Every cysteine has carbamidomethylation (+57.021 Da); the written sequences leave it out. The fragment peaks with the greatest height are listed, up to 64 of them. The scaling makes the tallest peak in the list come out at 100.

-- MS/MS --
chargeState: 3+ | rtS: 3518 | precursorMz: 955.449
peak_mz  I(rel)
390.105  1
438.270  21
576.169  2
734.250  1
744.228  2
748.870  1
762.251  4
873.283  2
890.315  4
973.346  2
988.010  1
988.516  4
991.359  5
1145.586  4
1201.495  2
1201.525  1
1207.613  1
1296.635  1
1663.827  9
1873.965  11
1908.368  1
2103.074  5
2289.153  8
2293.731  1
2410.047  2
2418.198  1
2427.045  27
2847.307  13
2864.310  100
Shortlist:
1. CNDGEWQTPLPACKPQGVICDPPPK [0.90]
Modifications: only the fixed ones
Molecular formula: C123H190N34O39S3
Calculated monoisotopic mass: 2863.3092 Da
Matched intensity: 87%
Bond coverage: 9 of 24
Measured neutral mass: 2863.325 Da
Assigned peaks: 2864.310 [prec], 2427.045 [b21], 438.270 [y4], 1873.965 [y17], 1663.827 [y15], 2289.153 [y20], 2103.074 [y19], 991.359 [b8], 762.251 [b6], 890.315 [b7], 576.169 [b5], 1201.495 [b10], 973.346 [b8-18], 873.283 [b7-17], 1207.613 [y11], 390.105 [b3], 988.010 [y18^2+], 2418.198 [y21]

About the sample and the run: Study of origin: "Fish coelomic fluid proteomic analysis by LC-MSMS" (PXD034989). The digest was prepared with trypsin. Recorded on timsTOF Pro.